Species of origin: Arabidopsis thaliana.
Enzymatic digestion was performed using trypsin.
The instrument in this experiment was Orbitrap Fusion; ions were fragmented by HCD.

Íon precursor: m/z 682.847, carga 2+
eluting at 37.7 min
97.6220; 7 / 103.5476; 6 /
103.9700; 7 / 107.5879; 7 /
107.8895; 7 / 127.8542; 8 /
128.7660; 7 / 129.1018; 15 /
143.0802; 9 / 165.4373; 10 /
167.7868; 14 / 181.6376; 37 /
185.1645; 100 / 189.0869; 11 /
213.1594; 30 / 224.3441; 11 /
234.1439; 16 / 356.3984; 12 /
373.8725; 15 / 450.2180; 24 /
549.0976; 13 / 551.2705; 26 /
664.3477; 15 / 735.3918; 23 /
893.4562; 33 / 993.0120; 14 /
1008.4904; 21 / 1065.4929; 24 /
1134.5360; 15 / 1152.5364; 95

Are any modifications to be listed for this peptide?
Negative.

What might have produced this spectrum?
VLSGDGTALTTDSK - confident, 99%

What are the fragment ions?
y2: 234.1439
y4: 450.2180
y5: 551.2705
y6: 664.3477
y7: 735.3918
y9: 893.4562
y10: 1008.4904
y11: 1065.4929
y12: 1152.5364
b2: 213.1594
y1-H2O: 129.1018
y12-H2O: 1134.5360
a2: 185.1645

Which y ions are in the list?
y2, y4, y5, y6, y7, y9, y10, y11 and y12.

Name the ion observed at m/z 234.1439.
m/z 234.1439 represents y2, namely the last 2 residues (SK), charge 1+.